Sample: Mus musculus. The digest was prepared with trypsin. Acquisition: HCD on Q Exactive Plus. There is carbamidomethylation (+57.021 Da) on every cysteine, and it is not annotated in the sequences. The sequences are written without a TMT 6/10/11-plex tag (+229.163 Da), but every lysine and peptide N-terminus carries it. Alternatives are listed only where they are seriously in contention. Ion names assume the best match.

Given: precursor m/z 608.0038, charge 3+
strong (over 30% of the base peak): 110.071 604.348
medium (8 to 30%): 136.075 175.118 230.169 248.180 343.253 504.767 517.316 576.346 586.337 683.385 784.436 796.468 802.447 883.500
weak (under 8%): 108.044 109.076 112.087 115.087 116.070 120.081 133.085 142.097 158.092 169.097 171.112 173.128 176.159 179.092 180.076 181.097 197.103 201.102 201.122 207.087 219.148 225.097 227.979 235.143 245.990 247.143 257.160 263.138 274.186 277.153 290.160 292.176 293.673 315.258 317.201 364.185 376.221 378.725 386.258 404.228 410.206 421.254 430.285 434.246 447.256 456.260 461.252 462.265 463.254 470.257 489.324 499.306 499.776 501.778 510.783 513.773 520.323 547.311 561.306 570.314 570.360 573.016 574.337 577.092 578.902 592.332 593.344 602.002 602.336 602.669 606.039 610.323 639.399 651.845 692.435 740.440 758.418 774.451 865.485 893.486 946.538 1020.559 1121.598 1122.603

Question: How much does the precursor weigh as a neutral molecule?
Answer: 1820.990 Da. Working: subtract the proton mass 1.00728 from the m/z, then multiply by 3.

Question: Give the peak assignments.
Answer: 110.071 H immonium | 112.087 R-NH3 immonium | 120.081 F immonium | 136.075 Y immonium | 158.092 y1-NH3 | 173.128 internal SL-CO | 175.118 y1 | 197.103 internal HS-CO | 201.122 internal SL | 207.087 internal HS-H2O | 219.148 internal VF-CO | 225.097 internal HS | 230.169 intact tag | 235.143 internal YV-CO | 247.143 internal VF | 257.160 y2-NH3 | 263.138 internal YV | 274.186 y2 | 277.153 internal LY | 315.258 a1 | 343.253 b1 | 364.185 internal SLY | 376.221 internal LYV | 404.228 y3-NH3 | 410.206 internal YVF | 421.254 y3 | 430.285 b2 | 461.252 b7-H2O^2 | 463.254 internal SLYV | 470.257 b7^2 | 489.324 a3 | 499.306 b3-H2O | 501.778 y8-H2O^2 | 504.767 b8-H2O^2 | 510.783 y8^2 | 513.773 b8^2 | 517.316 b3 | 520.323 y4 | 561.306 y9^2 | 570.314 b9^2 | 586.337 b4-H2O | 602.002 p-H2O^3 | 602.336 p-H2O^3 13C | 602.669 p-H2O^3 13C2 | 604.348 b4 | 651.845 b10^2 | 683.385 y5 | 774.451 a6 | 784.436 b6-H2O | 796.468 y6 | 802.447 b6 | 865.485 y7-H2O | 883.500 y7 | 1020.559 y8 | 1121.598 y9

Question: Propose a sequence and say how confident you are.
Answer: ISSSPTHSLYVFVR (prob. 0.99)

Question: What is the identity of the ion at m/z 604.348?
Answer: m/z 604.348 is identified as b4, representing the first 4 residues (ISSS), charge 1+.

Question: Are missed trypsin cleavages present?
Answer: None present.

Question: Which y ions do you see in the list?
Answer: y1, y2, y3, y4, y5, y6, y7, y8 and y9.

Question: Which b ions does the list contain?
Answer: b1, b2, b3, b4, b6, b7, b8, b9 and b10.